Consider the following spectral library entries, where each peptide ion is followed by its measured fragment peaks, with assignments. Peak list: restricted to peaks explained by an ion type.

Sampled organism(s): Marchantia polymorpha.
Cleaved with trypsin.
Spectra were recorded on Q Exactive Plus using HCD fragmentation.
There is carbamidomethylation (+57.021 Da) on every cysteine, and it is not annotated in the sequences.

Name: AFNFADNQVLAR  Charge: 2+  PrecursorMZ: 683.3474
101.0712 3 imm Q
120.0809 67 imm F
158.0923 2 y1-17
175.1188 23 y1
191.1177 70 a2
219.1126 45 b2
229.1302 2 y2-17
234.1235 37 internal FN-28
243.1090 1 internal NQ
246.1559 26 y2
262.1184 34 internal FN
305.1601 3 a3
315.1446 3 b3-18
316.1284 5 b3-17
333.1552 49 b3
334.1408 3 internal FAD
359.2397 26 y3
409.1853 2 internal FNF
448.1820 2 internal NFAD
452.2284 7 a4
457.2041 1 internal DNQV
458.3083 16 y4
463.1969 3 b4-17
480.2235 8 b4
517.2759 2 y9(2+)
534.2357 1 b5-17
551.2644 2 b5
569.3425 2 y5-17
586.3667 10 y5
674.8367 2 precursor-17(2+)
700.4097 37 y6
797.4247 2 y7-18
798.4061 4 y7-17
815.4367 67 y7
869.4454 5 y8-17
886.4732 100 y8
1016.5151 2 y9-17
1033.5415 48 y9
1130.5618 10 y10-17
1147.5852 33 y10
P(correct): 0.99

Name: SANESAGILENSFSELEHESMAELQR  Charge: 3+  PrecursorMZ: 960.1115
120.0804 4 imm F
131.0813 15 a2
159.0761 16 b2
175.1185 14 y1
186.0872 4 internal AN
207.1121 4 internal SF-28
216.0974 10 internal SAG
226.0817 14 internal NE-18
235.1072 10 internal SF
242.1491 4 internal LQ
244.0923 35 internal NE
273.1188 17 b3
303.1765 6 y2
313.1133 12 internal NES-18
315.1292 6 internal ANE
329.1808 4 internal SAGI
331.1238 13 internal NES
374.1664 6 a4
384.1506 8 b4-18
385.1340 10 b4-17
402.1611 20 b4
416.2612 13 y3
471.1819 5 b5-18
472.1673 5 b5-17
489.1897 6 b5
542.2199 10 b6-18
543.2090 6 b6-17
545.3061 6 y4
550.7603 4 y9(2+)
560.2303 7 b6
599.2382 7 b7-18
600.2269 8 b7-17
616.3409 9 y5
617.2510 9 b7
702.3443 4 a8
712.3252 6 b8-18
713.3101 7 b8-17
730.3383 8 b8
747.3834 7 y6
779.8611 6 y13(2+)
780.3618 7 y13(2+) 13C
834.4114 18 y7
853.3930 6 y14(2+)
896.9111 13 y15(2+)
945.4249 6 y16-17(2+)
953.9328 19 y16(2+)
954.4338 28 precursor-17(3+)
963.4543 16 y8
1009.4503 8 y17-18(2+)
1009.9490 13 y17-17(2+)
1018.4603 30 y17(2+)
1065.9867 4 y18-18(2+)
1074.9974 61 y18(2+)
1075.4966 100 y18(2+) 13C
1100.5135 27 y9
1131.5353 11 y19(2+)
1132.0376 21 y19(2+) 13C
1151.0408 4 y20-18(2+)
1151.5402 12 y20-17(2+)
1160.0494 44 y20(2+)
1160.5492 85 y20(2+) 13C
1195.5729 20 y21(2+)
1196.0671 43 y21(2+) 13C
1229.5554 16 y10
1230.5703 18 y22-17(2+)
1295.0964 6 y23-17(2+)
1342.6381 10 y11
1471.6738 5 y12
1558.7098 10 y13
1705.7688 5 y14
P(correct): 0.99